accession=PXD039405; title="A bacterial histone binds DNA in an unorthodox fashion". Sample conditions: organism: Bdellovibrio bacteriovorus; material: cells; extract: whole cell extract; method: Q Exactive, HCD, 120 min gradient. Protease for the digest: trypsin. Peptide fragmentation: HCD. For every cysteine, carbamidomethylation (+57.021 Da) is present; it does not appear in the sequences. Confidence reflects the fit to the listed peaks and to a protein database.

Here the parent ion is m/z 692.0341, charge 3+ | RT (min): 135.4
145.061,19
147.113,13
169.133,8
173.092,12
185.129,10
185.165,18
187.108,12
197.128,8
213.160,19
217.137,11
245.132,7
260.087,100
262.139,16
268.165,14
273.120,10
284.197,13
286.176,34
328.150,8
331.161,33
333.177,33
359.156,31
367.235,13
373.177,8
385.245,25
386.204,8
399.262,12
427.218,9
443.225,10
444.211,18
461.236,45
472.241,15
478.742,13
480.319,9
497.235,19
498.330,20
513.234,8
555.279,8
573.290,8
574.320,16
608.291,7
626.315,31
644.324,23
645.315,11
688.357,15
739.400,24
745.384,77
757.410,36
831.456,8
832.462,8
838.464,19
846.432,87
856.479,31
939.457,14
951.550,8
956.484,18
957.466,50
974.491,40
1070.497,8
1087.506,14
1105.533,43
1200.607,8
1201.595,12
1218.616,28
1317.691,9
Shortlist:
  SGDVLTALVLMQTGNIQADK | confident
Modified residues: none | Monoisotopic mass: 2073.0776 Da | Precursor mass error: +1.4 ppm | Intensity explained: 85% | Residues the ladder does not order: S1-G2
Ions assigned:
y1: 147.113
y2: 262.139
y3: 333.177
y4: 461.236
y5: 574.320
y6: 688.357
y7: 745.384
y8: 846.432
y9: 974.491
y10: 1105.533
y11: 1218.616
y12: 1317.691
b2: 145.061
b3: 260.087
b4: 359.156
b5: 472.241
b6: 573.290
b7: 644.324
b8: 757.410
b9: 856.479
y4-H2O: 443.225
y4-NH3: 444.211
y9-H2O: 956.484
y9-NH3: 957.466
y9-H2O++: 478.742
y11-H2O: 1200.607
y11-NH3: 1201.595
b6-H2O: 555.279
b7-H2O: 626.315
b8-H2O: 739.400
b9-H2O: 838.464
b10-H2O: 951.550
a4: 331.161
TA internal: 173.092
AL internal: 185.129
VL-CO internal: 185.165
VL internal: 213.160
LM-CO internal: 217.137
LM internal: 245.132
LTA-H2O internal: 268.165
TGN internal: 273.120
ALV internal: 284.197
LTA internal: 286.176
VLTA internal: 385.245
TGNI internal: 386.204
LTAL internal: 399.262